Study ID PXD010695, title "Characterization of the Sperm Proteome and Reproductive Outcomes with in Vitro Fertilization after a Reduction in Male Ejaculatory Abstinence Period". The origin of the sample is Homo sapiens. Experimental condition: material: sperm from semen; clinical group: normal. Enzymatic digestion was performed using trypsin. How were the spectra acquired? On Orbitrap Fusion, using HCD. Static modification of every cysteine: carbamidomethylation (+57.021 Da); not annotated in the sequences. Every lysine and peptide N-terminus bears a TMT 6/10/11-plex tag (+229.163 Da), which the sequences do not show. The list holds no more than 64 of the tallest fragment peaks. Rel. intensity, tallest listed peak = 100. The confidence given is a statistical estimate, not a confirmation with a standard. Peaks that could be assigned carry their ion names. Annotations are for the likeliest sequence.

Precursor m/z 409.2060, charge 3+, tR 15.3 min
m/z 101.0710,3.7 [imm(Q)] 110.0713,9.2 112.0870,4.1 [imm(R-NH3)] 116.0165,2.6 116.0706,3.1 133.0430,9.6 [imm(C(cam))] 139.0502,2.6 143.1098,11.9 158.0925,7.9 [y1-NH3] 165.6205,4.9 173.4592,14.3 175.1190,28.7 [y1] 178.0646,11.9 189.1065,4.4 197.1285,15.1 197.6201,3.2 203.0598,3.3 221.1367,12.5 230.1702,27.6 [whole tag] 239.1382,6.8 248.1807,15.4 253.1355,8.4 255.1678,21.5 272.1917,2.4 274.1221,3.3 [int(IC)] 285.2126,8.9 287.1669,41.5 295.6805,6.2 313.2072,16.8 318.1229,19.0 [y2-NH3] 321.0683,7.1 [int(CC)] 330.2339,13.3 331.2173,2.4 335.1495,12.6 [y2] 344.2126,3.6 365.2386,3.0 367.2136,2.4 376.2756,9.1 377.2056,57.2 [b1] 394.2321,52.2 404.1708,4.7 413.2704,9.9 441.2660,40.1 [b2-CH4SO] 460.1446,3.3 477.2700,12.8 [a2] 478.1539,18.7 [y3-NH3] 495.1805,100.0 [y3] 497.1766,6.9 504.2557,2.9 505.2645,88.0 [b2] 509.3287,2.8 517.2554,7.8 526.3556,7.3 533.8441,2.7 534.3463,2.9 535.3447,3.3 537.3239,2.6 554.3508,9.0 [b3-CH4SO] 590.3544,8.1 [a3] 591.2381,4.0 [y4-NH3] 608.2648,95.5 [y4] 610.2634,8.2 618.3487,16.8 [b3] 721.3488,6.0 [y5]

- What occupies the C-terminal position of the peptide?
  It is arginine (R).

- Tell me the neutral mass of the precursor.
  M = (m/z − 1.00728) × 3 = 1224.596 Da.

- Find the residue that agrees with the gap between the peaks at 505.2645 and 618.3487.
  The separation is 113.0842, consistent with leucine or isoleucine (L/I) at residue mass 113.0841.

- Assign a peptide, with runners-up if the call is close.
  M(ox)QIICCR (almost certain)

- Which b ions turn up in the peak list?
  b1, b2 and b3.